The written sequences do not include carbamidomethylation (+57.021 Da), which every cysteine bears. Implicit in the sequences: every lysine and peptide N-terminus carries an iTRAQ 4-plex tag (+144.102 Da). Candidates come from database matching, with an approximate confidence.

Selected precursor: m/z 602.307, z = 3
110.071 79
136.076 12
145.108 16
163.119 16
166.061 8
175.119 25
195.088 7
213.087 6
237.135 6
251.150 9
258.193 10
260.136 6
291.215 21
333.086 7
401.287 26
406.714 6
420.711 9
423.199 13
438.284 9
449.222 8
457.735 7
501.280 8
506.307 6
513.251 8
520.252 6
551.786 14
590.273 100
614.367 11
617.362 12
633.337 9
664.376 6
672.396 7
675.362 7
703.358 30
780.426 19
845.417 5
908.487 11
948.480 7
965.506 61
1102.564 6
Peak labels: y1+ +R 175.119 | y3+ +LL 401.287 | y5+ +TD 617.362 | y6+ +Y 780.426 | y7+ +Q 908.487 | y8+ +G 965.506 | y9+ +H 1102.564 | y9++ 551.786 | b1+ +I 258.193 | b4+ +CGD 590.273 | b5+ +I 703.358 | b6++ +H 420.711 | b7++ +G 449.222 | b8++ +Q 513.251 | y8-NH3+ 948.480 | a5+ 675.362 | int. HG 195.088 | int. IH 251.150 | int. CGD 333.086 | int. GDIH 423.199 | imm(H) 110.071 | imm(Y) 136.076 | intact tag 145.108
Peptide: ICGDIHGQYTDLLR
Posterior probability: 99%
Mods: only the fixed ones
Chemical formula: C75[13C]3H125N22[15N]O24S
Calculated mass: 1803.9060 Da
Explained intensity: 78%
Cleavages seen: 9 of 13
Source protein: Serine/threonine-protein phosphatase PP1-beta catalytic subunit (Ppp1cb, P62141)
Position in protein: 60-73
Measured neutral mass: 1803.899 Da
Order not shown by the fragments: C2-D4, T10-D11

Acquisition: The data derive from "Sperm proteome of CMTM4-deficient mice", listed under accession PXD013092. In terms of species, the sample is from Mus musculus. Sample conditions: material: sperm; itraq mix: Cmtm4 knockout and wild type. The protein sample was treated with trypsin for digestion. Instrument | Q Exactive.